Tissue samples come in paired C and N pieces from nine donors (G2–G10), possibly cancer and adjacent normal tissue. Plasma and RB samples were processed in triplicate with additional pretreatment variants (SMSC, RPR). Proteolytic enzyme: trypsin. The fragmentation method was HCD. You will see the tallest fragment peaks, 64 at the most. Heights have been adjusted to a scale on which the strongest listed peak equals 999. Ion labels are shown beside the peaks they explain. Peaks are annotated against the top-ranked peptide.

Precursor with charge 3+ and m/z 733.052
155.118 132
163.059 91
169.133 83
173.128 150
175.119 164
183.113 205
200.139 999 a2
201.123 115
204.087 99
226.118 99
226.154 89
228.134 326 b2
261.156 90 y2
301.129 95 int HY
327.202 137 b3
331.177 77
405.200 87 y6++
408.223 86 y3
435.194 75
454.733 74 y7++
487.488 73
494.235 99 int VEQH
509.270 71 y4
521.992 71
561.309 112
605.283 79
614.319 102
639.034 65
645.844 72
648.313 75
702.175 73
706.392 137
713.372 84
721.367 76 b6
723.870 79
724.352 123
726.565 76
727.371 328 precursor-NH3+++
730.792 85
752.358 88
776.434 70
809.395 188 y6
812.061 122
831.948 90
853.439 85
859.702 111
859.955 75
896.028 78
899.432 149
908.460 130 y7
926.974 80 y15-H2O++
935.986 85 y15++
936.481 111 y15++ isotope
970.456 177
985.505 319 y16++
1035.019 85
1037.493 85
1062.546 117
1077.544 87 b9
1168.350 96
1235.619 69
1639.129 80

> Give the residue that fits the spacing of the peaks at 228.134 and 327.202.
Measured gap 99.068 versus residue mass 99.068: a match to valine (V).

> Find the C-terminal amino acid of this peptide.
Lysine (K)

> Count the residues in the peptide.
It contains 18 residues.

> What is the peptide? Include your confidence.
NLVEQHIQDIVVHYTFNK - 99%

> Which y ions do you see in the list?
y2, y3, y4, y6, y7, y15 and y16.

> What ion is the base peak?
m/z 200.139 is a2: the first 2 residues (NL), charge 1+, minus CO.

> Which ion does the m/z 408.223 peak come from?
The signal at m/z 408.223 corresponds to y3, namely the last 3 residues (FNK), charge 1+.